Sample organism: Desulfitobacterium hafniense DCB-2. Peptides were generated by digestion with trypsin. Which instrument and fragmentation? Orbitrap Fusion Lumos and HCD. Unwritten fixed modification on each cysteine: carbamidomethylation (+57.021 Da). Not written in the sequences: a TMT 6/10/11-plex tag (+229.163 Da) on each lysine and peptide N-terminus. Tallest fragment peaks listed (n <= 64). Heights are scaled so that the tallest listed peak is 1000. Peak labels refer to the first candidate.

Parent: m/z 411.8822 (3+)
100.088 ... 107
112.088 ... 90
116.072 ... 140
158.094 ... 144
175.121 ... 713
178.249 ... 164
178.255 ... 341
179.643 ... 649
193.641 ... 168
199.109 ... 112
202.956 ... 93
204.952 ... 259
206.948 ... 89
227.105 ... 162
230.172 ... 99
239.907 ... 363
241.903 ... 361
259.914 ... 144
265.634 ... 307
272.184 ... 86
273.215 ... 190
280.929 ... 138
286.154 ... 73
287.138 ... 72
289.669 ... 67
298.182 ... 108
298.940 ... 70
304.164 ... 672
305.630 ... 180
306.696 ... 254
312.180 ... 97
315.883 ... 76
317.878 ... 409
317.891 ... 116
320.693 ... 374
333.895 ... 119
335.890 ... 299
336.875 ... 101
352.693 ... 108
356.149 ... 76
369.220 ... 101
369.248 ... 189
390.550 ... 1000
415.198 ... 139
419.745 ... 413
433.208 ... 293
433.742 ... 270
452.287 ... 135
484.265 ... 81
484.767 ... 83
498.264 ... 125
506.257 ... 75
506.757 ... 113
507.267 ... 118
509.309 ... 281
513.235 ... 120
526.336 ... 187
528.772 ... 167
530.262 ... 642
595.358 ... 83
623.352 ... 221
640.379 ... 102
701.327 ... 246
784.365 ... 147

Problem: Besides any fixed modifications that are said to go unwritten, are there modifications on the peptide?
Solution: Yes, it bears oxidation on M2.

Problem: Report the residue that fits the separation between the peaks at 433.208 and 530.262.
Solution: Delta = 97.054; match: proline (P) (residue mass 97.053).

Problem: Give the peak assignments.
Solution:
* 390.550 = prec-CH4SO+++
* 175.121 = y1+
* 304.164 = y2+
* 530.262 = y4+
* 265.634 = y4++
* 433.208 = y3+
* 701.327 = y6+
* 526.336 = b3-CH4SO+
* 193.641 = b1++
* 784.365 = y7-CH4SO+
* 158.094 = y1-NH3+
* 415.198 = y3-H2O+
* 513.235 = y4-NH3+
* 352.693 = b4++
* 640.379 = b4-CH4SO+
* 230.172 = intact tag
* 112.088 = immonium R-NH3
* 356.149 = int. PEE
* 286.154 = y2-H2O+
* 287.138 = y2-NH3+

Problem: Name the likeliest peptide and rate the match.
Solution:
1) RM[+15.9949]GNPEER (almost certain, 99%)

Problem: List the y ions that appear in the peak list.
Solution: y1, y2, y3, y4 and y6.

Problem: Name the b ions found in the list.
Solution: b1 and b4.

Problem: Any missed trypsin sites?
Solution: 1 altogether: after R1.

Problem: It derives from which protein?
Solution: tetrahydrofolate synthase (Dhaf_4360, B8FVG3), residues 56 to 63.